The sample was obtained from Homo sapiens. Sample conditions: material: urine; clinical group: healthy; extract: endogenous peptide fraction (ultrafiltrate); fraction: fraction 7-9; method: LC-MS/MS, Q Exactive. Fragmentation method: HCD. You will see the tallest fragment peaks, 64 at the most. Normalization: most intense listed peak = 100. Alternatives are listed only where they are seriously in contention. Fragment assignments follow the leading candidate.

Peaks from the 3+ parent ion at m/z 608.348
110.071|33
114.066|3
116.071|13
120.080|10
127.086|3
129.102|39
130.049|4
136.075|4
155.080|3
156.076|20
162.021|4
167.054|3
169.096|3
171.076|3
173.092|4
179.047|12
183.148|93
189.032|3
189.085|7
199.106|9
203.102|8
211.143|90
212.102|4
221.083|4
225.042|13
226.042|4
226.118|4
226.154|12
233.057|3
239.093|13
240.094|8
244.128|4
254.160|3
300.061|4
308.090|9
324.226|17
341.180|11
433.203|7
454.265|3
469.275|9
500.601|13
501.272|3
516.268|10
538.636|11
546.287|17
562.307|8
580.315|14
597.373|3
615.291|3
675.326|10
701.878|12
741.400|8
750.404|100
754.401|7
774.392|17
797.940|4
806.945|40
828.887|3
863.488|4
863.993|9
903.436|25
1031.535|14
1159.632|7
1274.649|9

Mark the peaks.
y1-H2O 130.049 | a2 183.148 | b2 211.143 | int PK 226.154 | int KD 244.128 | b3 324.226 | int PKD 341.180 | y3 433.203 | int LPKD 454.265 | int PKDK 469.275 | y12+++ 500.601 | y8++ 516.268 | y4 546.287 | y9++ 580.315 | y5 675.326 | y11++ 701.878 | y12-H2O++ 741.400 | y12++ 750.404 | y6 774.392 | y13-H2O++ 797.940 | y13++ 806.945 | y14++ 863.488 | y7 903.436 | y8 1031.535 | y9 1159.632 | y10 1274.649

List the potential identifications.
PILPKDKKEVEIREE
Confidence: very high, 99%
Lower-ranked matches: none